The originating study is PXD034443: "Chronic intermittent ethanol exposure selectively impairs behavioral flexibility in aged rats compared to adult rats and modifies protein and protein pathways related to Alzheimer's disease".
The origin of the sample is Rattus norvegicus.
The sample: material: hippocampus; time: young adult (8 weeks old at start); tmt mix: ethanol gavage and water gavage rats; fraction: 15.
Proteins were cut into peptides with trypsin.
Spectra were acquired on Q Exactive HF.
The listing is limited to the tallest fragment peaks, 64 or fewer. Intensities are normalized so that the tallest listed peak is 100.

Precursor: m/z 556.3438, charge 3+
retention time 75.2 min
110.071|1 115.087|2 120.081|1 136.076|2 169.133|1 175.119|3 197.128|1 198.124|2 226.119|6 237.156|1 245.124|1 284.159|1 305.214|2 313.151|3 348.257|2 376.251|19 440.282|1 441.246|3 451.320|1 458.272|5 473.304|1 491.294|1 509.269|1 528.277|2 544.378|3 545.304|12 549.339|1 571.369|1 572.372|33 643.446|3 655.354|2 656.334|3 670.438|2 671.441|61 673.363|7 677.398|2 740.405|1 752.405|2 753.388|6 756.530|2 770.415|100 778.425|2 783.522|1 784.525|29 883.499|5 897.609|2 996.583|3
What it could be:
- (tmtpro)-APVVLIPQSPVSR (99%)
Calculated monoisotopic mass: 1666.0102 Da | Mass error: -0.4 ppm | Share of listed intensity explained: 93% | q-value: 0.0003
Fragment assignments:
169.13 internal PV-28
175.12 y1
197.13 internal PV
198.12 internal PQ-28
226.12 internal PQ
245.12 y2-17
284.16 internal SPV
305.21 whole tag
313.15 internal PQS
348.26 a1
376.25 b1
441.25 y4-17
458.27 y4
473.30 b2
509.27 internal PQSPV
528.28 y5-17
544.38 a3
545.30 y5
572.37 b3
643.45 a4
655.35 y6-18
656.33 y6-17
671.44 b4
673.36 y6
752.41 y7-18
753.39 y7-17
756.53 a5
770.42 y7
784.53 b5
883.50 y8
897.61 b6
996.58 y9